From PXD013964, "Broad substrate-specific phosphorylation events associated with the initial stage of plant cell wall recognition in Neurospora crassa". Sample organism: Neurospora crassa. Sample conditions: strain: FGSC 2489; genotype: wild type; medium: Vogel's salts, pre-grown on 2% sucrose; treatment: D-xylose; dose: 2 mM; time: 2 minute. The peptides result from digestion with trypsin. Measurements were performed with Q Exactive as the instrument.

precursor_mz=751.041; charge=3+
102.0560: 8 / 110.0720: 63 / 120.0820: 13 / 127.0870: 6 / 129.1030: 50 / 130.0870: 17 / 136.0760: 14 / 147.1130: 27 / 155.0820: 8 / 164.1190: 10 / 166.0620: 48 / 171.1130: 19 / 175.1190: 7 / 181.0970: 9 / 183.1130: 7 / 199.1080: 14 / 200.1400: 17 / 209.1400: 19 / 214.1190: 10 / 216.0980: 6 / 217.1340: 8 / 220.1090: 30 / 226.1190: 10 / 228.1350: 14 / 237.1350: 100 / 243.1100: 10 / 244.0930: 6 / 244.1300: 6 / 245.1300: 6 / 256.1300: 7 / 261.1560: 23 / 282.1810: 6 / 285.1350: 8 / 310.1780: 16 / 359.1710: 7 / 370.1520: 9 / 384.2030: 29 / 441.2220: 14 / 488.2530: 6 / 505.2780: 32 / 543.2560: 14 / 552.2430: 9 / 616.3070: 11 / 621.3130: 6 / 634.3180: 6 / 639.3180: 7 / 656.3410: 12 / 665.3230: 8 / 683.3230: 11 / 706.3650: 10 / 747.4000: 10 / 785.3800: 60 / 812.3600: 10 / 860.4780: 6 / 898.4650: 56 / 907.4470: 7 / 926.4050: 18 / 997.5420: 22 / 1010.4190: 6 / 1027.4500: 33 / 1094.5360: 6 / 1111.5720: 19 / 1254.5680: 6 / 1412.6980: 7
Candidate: KGQNDLELVNITNENQMYK (99%)
Chemical formula: C95H155N27O34S; Theoretical neutral mass: 2250.0950 Da; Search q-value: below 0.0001; Protein: Clathrin heavy chain (NCU02510, Q7SHV2); Measured neutral mass: 2250.101 Da; Order taken from the database: K1-D5, N15-Q16
Fragment matches: {"Imm-E": 102.0560, "y(1)-H2O": 129.1030, "y(1)-NH3": 130.0870, "Imm-Y": 136.0760, "y(1)": 147.1130, "y(2)": 310.1780, "y(3)": 441.2220, "b(5)": 543.2560, "y(4)-NH3": 552.2430, "b(6)-NH3": 639.3180, "b(6)": 656.3410, "y(5)": 683.3230, "b(7)": 785.3800, "y(6)": 812.3600, "b(8)": 898.4650, "y(7)": 926.4050, "b(9)": 997.5420, "y(8)-NH3": 1010.4190, "y(8)": 1027.4500, "b(10)-NH3": 1094.5360, "b(10)": 1111.5720, "y(10)": 1254.5680}